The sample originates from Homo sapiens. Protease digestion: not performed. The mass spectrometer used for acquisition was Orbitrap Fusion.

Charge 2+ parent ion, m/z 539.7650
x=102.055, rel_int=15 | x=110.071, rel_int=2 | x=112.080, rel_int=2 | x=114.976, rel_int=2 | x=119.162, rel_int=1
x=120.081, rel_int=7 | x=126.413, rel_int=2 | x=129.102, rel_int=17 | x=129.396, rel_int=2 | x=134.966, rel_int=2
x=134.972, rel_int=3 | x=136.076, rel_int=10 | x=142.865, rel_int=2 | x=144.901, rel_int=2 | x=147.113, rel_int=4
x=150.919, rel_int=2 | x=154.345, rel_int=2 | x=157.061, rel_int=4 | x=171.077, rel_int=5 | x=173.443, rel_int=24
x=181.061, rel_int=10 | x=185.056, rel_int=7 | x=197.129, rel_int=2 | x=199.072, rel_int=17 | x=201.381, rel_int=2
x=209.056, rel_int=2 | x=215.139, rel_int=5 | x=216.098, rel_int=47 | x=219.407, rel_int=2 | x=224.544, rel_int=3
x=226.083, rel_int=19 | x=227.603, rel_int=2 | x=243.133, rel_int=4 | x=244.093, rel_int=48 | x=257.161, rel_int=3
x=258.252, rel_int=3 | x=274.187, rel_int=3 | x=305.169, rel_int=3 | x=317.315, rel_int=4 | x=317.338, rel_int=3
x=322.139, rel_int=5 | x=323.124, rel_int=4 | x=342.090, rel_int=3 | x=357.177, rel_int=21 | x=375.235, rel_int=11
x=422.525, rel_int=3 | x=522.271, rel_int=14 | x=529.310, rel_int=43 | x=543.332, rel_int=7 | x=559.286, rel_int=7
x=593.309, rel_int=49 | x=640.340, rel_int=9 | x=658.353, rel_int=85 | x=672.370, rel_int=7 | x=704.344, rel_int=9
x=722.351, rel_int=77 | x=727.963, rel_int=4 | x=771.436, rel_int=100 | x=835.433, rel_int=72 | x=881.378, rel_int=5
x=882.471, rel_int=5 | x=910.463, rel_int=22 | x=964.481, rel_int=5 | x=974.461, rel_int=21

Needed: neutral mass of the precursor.
1077.515 Da, the result of (m/z minus 1.00728) times 2.

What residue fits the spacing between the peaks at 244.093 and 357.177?
With a residue mass of 113.084, leucine or isoleucine (L/I) matches the gap of 113.084.

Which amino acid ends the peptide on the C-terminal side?
V (valine).

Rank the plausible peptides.
NELEAM[+15.9949]TRV [0.99]

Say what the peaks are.
274.187: y2, 375.235: y3, 522.271: y4, 593.309: y5, 722.351: y6, 835.433: y7, 964.481: y8, 244.093: b2, 357.177: b3, 257.161: y2-NH3, 529.310: y5-CH4SO, 658.353: y6-CH4SO, 704.344: y6-H2O, 771.436: y7-CH4SO, 226.083: b2-H2O, 216.098: a2, 215.139: internal EL-CO, 243.133: internal EL, 102.055: Imm-E

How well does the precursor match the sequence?
Error +2.8 ppm vs. calculated m/z 539.7635.

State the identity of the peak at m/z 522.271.
m/z 522.271: y4, the last 4 residues (MTRV), charge 1+.